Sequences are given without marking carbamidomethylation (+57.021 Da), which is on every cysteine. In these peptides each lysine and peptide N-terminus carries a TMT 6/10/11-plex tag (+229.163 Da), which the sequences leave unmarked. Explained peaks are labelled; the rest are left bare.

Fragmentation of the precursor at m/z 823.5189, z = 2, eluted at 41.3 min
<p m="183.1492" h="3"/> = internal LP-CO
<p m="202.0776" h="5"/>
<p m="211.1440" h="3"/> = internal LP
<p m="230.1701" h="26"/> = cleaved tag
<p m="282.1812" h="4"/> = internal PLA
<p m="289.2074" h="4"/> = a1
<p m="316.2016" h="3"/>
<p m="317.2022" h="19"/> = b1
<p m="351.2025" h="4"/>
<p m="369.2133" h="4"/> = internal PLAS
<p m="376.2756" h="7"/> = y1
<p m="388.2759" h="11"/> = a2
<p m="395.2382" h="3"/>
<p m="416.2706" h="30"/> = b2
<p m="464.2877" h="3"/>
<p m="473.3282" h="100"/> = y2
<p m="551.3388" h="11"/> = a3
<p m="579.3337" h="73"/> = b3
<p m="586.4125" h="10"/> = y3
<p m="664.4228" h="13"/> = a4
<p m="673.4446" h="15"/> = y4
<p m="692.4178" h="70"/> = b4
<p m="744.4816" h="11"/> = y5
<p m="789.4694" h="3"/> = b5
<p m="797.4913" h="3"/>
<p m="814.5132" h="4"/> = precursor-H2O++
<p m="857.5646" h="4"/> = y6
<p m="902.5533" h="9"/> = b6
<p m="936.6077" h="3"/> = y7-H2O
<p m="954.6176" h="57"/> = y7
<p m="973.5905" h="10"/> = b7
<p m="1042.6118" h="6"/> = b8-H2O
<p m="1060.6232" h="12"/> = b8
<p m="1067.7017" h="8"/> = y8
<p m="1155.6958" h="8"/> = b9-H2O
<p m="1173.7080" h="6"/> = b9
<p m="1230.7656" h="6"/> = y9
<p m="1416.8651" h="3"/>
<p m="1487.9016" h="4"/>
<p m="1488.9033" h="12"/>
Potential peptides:
- SVYLPLASLPK, near certain, 99%
PTMs: only the fixed ones; Molecular formula: C73[13C]8H134N14[15N]2O19; Intensity explained: 93%; Bond coverage: 10 of 10; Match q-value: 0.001; From protein: Ribosome maturation factor RimM (rimM, A0A411DJT9); Residues: 83-93

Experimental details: The sample material stems from Chryseobacterium sp. P567. Sample conditions: strain: WX1; material: cells; time: 24 h; medium: doxycycline degradation medium. Protease for the digest: trypsin. Acquisition details: instrument Orbitrap Exploris 480, fragmentation HCD.